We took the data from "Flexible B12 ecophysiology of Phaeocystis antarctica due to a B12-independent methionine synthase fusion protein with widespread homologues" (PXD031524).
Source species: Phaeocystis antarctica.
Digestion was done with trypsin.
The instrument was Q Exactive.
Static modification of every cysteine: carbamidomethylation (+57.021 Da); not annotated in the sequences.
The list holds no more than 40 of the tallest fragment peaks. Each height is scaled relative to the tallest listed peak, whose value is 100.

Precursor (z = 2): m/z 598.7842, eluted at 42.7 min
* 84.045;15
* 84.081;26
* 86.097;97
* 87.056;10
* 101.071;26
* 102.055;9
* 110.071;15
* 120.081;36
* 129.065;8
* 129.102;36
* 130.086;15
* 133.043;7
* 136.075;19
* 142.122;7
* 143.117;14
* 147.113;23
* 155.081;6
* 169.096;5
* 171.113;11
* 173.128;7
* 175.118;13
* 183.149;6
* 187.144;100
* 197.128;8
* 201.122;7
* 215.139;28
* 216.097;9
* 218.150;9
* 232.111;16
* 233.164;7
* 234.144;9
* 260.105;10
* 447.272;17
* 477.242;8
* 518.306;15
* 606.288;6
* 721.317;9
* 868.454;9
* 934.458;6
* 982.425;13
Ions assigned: y(1) +K 147.113, y(2) +A 218.150, y(5) +ECV 606.288, y(6) +D 721.317, y(8) +NF 982.425, b(2) +TL 215.139, y(1)-H2O 129.102, y(1)-NH3 130.086, y(2)-NH3 201.122, b(2)-H2O 197.128, a(2) 187.144, int VA-CO 143.117, int VA 171.113, int CV-CO 232.111, int CV 260.105, imm(E-H2O) 84.045, imm(K-NH3) 84.081, imm(L/I) 86.097, imm(N) 87.056, imm(E) 102.055, imm(F) 120.081, imm(C(cam)) 133.043
Candidate sequences:
#1 TLNFDECVAK (0.99)
Chemical formula: C51H81N13O18S
Monoisotopic mass: 1195.5543 Da
Matched intensity: 73%
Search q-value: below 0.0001
Protein: Heat shock protein 70 (PANT1444_LOCUS20574, A0A7S0NFU7)
Residues: 361-370
Species: Phaeocystis antarctica
Measured neutral mass: 1195.554 Da